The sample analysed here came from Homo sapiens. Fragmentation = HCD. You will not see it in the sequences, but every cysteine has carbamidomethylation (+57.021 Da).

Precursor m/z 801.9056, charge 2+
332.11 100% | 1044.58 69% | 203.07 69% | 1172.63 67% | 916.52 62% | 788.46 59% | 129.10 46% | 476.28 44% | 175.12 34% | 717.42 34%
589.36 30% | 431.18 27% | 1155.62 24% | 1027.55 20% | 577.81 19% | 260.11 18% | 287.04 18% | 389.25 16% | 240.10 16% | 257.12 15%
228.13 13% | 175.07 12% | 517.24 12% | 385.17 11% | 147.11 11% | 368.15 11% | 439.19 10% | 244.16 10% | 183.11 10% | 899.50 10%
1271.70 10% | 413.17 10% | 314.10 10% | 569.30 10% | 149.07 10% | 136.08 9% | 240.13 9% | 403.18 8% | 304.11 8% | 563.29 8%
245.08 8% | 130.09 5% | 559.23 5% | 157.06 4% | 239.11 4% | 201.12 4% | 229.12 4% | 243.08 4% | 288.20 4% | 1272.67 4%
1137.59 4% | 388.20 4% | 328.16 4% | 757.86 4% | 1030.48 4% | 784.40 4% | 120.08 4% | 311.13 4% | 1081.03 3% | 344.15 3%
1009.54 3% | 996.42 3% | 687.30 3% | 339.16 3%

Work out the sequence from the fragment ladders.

Taking the precursor at m/z 801.9056 with its charge of 2+, we get a neutral mass of 1601.797 Da.

y series, C-terminal end first, starting from the mass of water plus a proton (19.018):
y1 175.12: +156.10 = R
y2 288.20: +113.08 = L/I
y3 389.25: +101.05 = T
y4 476.28: +87.03 = S
y5 589.36: +113.08 = L/I
y6 717.42: +128.06 = Q
y7 788.46: +71.04 = A
y8 916.52: +128.06 = Q
y9 1044.58: +128.06 = Q
y10 1172.63: +128.05 = Q
y11 1271.70: +99.07 = V
Last y -> MH+ (whole peptide): 331.10 = an unread stretch

b-ion ladder, read starting at the N-terminus, from a single proton (1.007):
b2 203.07: +202.06 = a gap that fits A + M, or D + S (order open)
b3 332.11: +129.04 = E
b4 431.18: +99.07 = V
b5 559.23: +128.05 = Q
b6 687.30: +128.07 = Q

Partial sequence: (202.06 Da)EVQQQAQLSTLR. Each L may be isoleucine.

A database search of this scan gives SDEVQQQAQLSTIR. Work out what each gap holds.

202.06 = SD (calculated 202.059)
Total: 1601.801 Da calculated, 1601.797 Da from the precursor.

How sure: 99%
Explained peaks: 332.11 b3, 1044.58 y9, 203.07 b2, 1172.63 y10, 916.52 y8, 788.46 y7, 476.28 y4, 175.12 y1, 717.42 y6, 589.36 y5, 431.18 b4, 1155.62 y10-17, 1027.55 y9-17, 577.81 y10-18(2+), 389.25 y3, 257.12 int. QQ, 228.13 int. VQ, 175.07 a2, 183.11 int. LS-18, 899.50 y8-17, 1271.70 y11, 413.17 b4-18, 314.10 b3-18, 403.18 a4, 304.11 a3, 245.08 int. DE, 559.23 b5, 201.12 int. LS, 229.12 int. EV, 288.20 y2, 328.16 int. QQA, 344.15 int. DEV, 687.30 b6